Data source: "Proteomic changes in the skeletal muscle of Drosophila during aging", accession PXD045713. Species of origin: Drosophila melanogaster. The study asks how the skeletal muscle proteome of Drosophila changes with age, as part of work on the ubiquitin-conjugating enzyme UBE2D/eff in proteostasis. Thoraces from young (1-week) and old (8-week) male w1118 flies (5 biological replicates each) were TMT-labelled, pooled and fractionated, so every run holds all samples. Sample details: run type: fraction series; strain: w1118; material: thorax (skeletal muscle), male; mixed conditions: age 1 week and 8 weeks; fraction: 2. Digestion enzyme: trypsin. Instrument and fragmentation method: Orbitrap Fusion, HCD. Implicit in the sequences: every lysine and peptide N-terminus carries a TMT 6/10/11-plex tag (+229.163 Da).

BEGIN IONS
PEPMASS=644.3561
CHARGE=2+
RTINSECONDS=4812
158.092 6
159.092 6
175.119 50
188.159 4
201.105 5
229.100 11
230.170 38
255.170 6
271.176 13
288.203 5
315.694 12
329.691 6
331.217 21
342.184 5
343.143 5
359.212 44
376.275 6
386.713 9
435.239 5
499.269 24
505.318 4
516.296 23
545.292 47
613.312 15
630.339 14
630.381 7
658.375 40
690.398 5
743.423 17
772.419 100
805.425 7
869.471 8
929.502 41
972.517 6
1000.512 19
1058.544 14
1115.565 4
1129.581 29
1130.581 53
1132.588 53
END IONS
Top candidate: EWINPMIR
Certainty: 0.99
Other candidates: -
Monoisotopic mass: 1286.7008 Da | Precursor error: -2.5 ppm | Bonds covered: 7 of 7 | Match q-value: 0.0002 | Protein's organism: Drosophila melanogaster | Observed mass: 1286.698 Da
Annotation:
ion	m/z
y1-NH3+	158.092
Imm-W	159.092
y1+	175.119
int(PM-CO)	201.105
int(PM)	229.100
intact tag	230.170
y2-NH3+	271.176
y2+	288.203
a1+	331.217
int(PMI)	342.184
int(NPM)	343.143
b1+	359.212
y4-NH3+	499.269
y4+	516.296
b2+	545.292
y5-NH3+	613.312
y5+	630.339
a3+	630.381
b3+	658.375
y6+	743.423
b4+	772.419
b5+	869.471
y7+	929.502
a6+	972.517
b6+	1000.512